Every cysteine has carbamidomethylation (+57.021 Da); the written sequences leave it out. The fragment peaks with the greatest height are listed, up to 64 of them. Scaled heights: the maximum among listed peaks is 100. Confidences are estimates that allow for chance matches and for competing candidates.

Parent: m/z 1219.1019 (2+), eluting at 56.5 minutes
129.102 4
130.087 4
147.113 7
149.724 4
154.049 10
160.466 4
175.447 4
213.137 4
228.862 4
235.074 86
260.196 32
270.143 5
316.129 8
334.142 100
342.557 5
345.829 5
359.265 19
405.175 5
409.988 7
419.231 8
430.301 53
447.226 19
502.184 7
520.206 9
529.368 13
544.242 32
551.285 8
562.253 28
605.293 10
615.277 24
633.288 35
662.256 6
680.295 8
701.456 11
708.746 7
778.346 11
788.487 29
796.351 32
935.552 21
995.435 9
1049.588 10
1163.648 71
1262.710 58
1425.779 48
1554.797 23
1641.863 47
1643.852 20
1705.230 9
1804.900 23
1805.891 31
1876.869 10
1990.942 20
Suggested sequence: SM[+15.9949]VLDAYSEYVNNFSTAVAVLK (prob. 99%)
Theoretical neutral mass: 2436.1883 Da; Error: +0.4 ppm; Share of listed intensity explained: 85%; Neutral mass: 2436.189 Da; Order taken from the database: S1-M2, T16-A17
Interpreted peaks: 129.102 -> y1-H2O | 130.087 -> y1-NH3 | 147.113 -> y1 | 235.074 -> b2 | 260.196 -> y2 | 270.143 -> b3-CH4SO | 316.129 -> b3-H2O | 334.142 -> b3 | 359.265 -> y3 | 419.231 -> a4 | 430.301 -> y4 | 447.226 -> b4 | 529.368 -> y5 | 544.242 -> b5-H2O | 562.253 -> b5 | 605.293 -> a6 | 615.277 -> b6-H2O | 633.288 -> b6 | 701.456 -> y7 | 778.346 -> b7-H2O | 788.487 -> y8 | 796.351 -> b7 | 935.552 -> y9 | 1049.588 -> y10 | 1163.648 -> y11 | 1262.710 -> y12 | 1425.779 -> y13 | 1554.797 -> y14 | 1641.863 -> y15 | 1804.900 -> y16 | 1805.891 -> y16 M+1

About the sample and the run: Sample: Homo sapiens. Protein cleavage by trypsin. Fragmented using HCD.